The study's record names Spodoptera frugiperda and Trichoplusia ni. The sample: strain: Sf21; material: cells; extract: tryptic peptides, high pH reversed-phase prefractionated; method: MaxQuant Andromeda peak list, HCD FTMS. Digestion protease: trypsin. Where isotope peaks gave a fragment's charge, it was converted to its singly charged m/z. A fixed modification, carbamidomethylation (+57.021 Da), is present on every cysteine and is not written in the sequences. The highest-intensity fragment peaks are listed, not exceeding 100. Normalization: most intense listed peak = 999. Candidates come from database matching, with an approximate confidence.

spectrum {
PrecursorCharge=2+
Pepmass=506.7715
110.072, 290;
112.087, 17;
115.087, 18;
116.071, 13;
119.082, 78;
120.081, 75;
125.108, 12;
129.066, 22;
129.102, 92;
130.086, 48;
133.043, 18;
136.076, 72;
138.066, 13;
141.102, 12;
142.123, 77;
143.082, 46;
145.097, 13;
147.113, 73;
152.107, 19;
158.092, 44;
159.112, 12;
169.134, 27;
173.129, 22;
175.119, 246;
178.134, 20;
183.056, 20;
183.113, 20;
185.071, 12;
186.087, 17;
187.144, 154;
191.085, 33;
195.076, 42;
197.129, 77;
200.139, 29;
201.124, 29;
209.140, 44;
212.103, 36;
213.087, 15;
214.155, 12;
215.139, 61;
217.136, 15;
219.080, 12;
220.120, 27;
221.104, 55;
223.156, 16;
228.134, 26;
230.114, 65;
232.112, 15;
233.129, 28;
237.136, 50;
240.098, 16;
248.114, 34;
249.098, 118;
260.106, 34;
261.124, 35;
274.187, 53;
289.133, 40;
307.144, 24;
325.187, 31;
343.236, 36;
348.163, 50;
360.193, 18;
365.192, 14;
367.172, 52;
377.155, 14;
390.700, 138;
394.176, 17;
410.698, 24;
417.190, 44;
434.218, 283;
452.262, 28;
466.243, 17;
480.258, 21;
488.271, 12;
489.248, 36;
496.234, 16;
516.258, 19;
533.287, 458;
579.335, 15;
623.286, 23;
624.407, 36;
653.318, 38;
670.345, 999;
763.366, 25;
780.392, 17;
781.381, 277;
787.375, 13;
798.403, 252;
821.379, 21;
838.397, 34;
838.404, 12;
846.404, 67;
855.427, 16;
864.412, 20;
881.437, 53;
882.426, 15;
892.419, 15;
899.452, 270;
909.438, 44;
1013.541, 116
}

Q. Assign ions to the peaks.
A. {"175.119": "y1 +R", "274.187": "y2 +V", "434.218": "y3 +C", "533.287": "y4 +V", "670.345": "y5 +H", "798.403": "y6 +Q", "899.452": "y7 +T", "215.139": "b2 +IT", "480.258": "b4 +QH", "158.092": "y1-NH3", "417.190": "y3-NH3", "516.258": "y4-NH3", "653.318": "y5-NH3", "781.381": "y6-NH3", "881.437": "y7-H2O", "882.426": "y7-NH3", "197.129": "b2-H2O", "325.187": "b3-H2O", "187.144": "a2", "452.262": "a4", "209.140": "internal HV-CO", "212.103": "internal TQ-H2O", "230.114": "internal TQ", "232.112": "internal VC-CO", "237.136": "internal HV", "260.106": "internal VC", "365.192": "internal QHV", "367.172": "internal TQH", "466.243": "internal TQHV", "496.234": "internal HVCV", "110.072": "imm H", "112.087": "imm R-NH3", "133.043": "imm C(cam)"}

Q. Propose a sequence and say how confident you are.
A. ITQHVCVR [firm]

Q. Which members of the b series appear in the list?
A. b2 and b4.

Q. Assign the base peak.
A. The ion at m/z 670.345 is y5, corresponding to the last 5 residues (HVCVR), charge 1+.

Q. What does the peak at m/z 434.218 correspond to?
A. Assignment for m/z 434.218: y3, i.e. the last 3 residues (CVR), charge 1+.